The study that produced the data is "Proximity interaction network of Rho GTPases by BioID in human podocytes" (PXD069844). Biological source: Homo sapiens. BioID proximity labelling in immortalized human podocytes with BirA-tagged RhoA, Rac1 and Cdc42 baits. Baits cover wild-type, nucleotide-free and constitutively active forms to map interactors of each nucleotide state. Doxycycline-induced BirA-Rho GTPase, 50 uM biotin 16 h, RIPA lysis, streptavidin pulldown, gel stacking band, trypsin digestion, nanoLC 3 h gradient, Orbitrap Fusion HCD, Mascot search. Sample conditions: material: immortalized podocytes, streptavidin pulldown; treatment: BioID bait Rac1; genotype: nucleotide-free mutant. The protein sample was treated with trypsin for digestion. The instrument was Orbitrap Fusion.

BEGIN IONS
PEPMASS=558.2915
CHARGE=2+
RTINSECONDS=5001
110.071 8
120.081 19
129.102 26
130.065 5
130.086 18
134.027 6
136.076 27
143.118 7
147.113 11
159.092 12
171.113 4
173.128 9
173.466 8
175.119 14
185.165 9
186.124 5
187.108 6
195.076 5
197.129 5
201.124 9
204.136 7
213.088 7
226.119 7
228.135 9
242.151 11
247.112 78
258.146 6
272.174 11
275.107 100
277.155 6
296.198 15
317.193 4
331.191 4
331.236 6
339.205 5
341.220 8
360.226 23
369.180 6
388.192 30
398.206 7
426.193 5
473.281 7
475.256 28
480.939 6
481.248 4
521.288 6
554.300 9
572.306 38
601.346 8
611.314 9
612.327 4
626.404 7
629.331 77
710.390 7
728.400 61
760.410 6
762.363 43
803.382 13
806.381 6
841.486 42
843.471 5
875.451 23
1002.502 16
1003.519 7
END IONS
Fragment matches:
ion	m/z
y1+ +K	147.113
y2+ +G	204.136
y4+ +GV	360.226
y5+ +N[+0.9840]	475.256
y6+ +P	572.306
y7+ +G	629.331
y8+ +V	728.400
y9+ +I	841.486
y10+ +C[+58.0055]	1002.502
b2+ +IC[+58.0055]	275.107
b3+ +I	388.192
y1-H2O+	129.102
y1-NH3+	130.086
y2-H2O+	186.124
y2-NH3+	187.108
a2+	247.112
int(PN[+0.9840])	213.088
int(VGPN[+0.9840])	369.180
Peptide matches:
- IC[+58.0055]IVGPN[+0.9840]GVGK (prob. 0.99)
Elemental formula: C48H82N12O16S
Calculated mass: 1114.5692 Da
Mass error: -0.7 ppm
Intensity explained: 58%
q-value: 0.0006
From protein: ATP-binding cassette sub-family F member 1 (ABCF1, Q8NE71)
Protein positions: 654-664
Species: Homo sapiens
Neutral mass: 1114.568 Da
Order taken from the database: G8-V9